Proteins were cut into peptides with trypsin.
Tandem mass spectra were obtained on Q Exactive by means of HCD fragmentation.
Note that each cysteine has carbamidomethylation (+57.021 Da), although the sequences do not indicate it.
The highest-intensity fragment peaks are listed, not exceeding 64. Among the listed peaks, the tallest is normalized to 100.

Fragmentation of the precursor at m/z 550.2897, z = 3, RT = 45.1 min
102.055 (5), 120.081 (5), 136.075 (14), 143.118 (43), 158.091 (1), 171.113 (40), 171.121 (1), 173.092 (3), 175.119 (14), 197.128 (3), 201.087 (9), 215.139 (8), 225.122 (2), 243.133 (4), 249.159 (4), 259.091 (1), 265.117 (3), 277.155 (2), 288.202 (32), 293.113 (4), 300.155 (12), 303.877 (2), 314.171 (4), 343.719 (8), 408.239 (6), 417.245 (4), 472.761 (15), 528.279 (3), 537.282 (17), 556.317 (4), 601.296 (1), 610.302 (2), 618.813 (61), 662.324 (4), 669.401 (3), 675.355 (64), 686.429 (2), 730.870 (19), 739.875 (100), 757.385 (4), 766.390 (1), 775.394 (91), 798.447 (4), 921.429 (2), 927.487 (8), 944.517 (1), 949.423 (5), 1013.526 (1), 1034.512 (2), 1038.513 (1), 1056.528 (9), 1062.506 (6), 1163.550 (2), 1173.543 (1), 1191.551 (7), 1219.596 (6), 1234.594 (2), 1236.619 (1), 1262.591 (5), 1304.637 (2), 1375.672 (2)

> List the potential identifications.
1. VAELYEEELRELR, probability 99%

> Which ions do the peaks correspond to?
E immonium = 102.055, Y immonium = 136.075, a2 = 143.118, y1-NH3 = 158.091, b2 = 171.113, int AE-CO = 173.092, y1 = 175.119, int AE = 201.087, int EL-CO = 215.139, int EL-H2O = 225.122, int EL = 243.133, int LY-CO = 249.159, int EE = 259.091, int YE-CO = 265.117, int LY = 277.155, y2 = 288.202, int YE = 293.113, b3 = 300.155, int AEL = 314.171, y5^2+ = 343.719, y6^2+ = 408.239, y3 = 417.245, y7^2+ = 472.761, y8-H2O^2+ = 528.279, y8^2+ = 537.282, y4-NH3 = 556.317, y9-NH3^2+ = 610.302, y9^2+ = 618.813, y5-NH3 = 669.401, y10^2+ = 675.355, y5 = 686.429, y11-H2O^2+ = 730.870, y11^2+ = 739.875, y12-H2O^2+ = 766.390, y12^2+ = 775.394, y6-NH3 = 798.447, y7-NH3 = 927.487, y7 = 944.517, y8-NH3 = 1056.528, y9-NH3 = 1219.596, y9 = 1236.619

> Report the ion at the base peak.
m/z 739.875 corresponds to y11^2+, i.e. the last 11 residues (ELYEEELRELR), charge 2+.